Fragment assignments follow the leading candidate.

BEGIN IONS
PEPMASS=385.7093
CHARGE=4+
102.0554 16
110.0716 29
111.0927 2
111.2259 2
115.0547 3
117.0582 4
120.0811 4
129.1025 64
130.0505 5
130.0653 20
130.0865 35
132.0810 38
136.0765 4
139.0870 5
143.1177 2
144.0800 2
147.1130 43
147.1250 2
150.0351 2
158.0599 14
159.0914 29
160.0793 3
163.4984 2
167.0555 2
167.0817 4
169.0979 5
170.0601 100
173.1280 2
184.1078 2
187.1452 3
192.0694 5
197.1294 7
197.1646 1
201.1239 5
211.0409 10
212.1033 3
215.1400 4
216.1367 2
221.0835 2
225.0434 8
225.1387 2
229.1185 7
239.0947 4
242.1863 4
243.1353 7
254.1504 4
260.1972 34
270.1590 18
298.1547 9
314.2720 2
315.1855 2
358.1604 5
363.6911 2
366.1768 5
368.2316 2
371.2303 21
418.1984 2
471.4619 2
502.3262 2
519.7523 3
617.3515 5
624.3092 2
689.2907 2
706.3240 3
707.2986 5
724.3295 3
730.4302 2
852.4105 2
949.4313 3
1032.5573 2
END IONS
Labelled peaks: 147.11 [y1 +K] | 260.20 [y2 +L] | 502.33 [y4 +LE] | 617.35 [y5 +D] | 730.43 [y6 +L] | 315.19 [b2 +WK] | 519.75 [b8^2] | 129.10 [y1-H2O] | 130.09 [y1-NH3] | 242.19 [y2-H2O] | 371.23 [y3-H2O] | 298.15 [b2-NH3] | 358.16 [int DLE] | 366.18 [int HLD] | 102.06 [imm(E)] | 110.07 [imm(H)] | 159.09 [imm(W)]
Sequence: WKQTEHLDLELK - confident, 99%
Theoretical neutral mass: 1538.8093 Da; Matched intensity: 47%; Bond coverage: 6 of 11; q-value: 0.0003; Protein match: Phosphoglucomutase (pgcA, P18159); Protein's organism: Bacillus subtilis; Observed mass: 1538.808 Da

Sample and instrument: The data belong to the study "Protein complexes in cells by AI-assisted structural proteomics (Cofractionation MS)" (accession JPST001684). Taxonomy: Bacillus subtilis subsp. subtilis str. 168. Sample details: strain: 168. The peptides come from proteins digested with trypsin. Mass spectrometer: Q Exactive.